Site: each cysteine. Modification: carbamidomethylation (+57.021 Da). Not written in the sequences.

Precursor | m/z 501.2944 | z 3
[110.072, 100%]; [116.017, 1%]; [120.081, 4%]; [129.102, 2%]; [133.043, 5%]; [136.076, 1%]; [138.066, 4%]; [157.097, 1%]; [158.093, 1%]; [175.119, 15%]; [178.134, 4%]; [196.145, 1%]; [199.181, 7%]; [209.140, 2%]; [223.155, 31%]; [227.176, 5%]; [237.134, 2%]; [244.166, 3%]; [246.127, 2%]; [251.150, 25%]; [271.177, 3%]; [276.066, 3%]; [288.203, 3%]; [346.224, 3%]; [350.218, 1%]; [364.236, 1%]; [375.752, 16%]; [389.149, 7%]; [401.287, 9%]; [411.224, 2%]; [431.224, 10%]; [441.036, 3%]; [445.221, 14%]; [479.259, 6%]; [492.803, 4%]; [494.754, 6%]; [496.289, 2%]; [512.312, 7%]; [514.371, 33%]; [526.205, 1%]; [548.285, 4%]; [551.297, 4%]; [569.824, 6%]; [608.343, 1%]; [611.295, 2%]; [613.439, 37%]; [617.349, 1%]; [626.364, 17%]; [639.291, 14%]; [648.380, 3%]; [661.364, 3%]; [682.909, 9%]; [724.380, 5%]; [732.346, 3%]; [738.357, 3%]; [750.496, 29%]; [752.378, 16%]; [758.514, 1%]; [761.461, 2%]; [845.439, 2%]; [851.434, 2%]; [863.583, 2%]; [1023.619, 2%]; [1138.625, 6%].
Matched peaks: [(175.12, "y1 +R"), (288.20, "y2 +I"), (401.29, "y3 +L"), (514.37, "y4 +L"), (613.44, "y5 +V"), (750.50, "y6 +H"), (375.75, "y6++"), (863.58, "y7 +I"), (1023.62, "y8 +C"), (512.31, "y8++"), (569.82, "y9++ +D"), (626.36, "y10++ +L"), (682.91, "y11++ +L"), (251.15, "b2 +HL"), (364.24, "b3 +L"), (479.26, "b4 +D"), (639.29, "b5 +C"), (752.38, "b6 +I"), (445.22, "b7++ +H"), (494.75, "b8++ +V"), (551.30, "b9++ +L"), (158.09, "y1-NH3"), (271.18, "y2-NH3"), (346.22, "b3-H2O"), (223.16, "a2"), (611.30, "a5"), (724.38, "a6"), (199.18, "internal LL-CO"), (209.14, "internal HV-CO"), (227.18, "internal LL"), (237.13, "internal HV"), (276.07, "internal DC"), (350.22, "internal IHV"), (389.15, "internal LDC"), (526.21, "internal DCIH"), (110.07, "imm(H)"), (133.04, "imm(C(cam))")]
Top hit: HLLDCIHVLLIR (prob. 99%)
Monoisotopic mass: 1500.8599 Da
Error: +1.0 ppm
Share of listed intensity explained: 86%
Bonds covered: 11 of 11
Species: Homo sapiens
Observed mass: 1500.861 Da

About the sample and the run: Derived from Homo sapiens. Conditions of this sample: run type: fraction series; strain: Hep3B; material: cells; health: hepatocellular carcinoma; method: Q Exactive, data-dependent LC-MS/MS; fraction: fraction 20. The fragments were produced by HCD.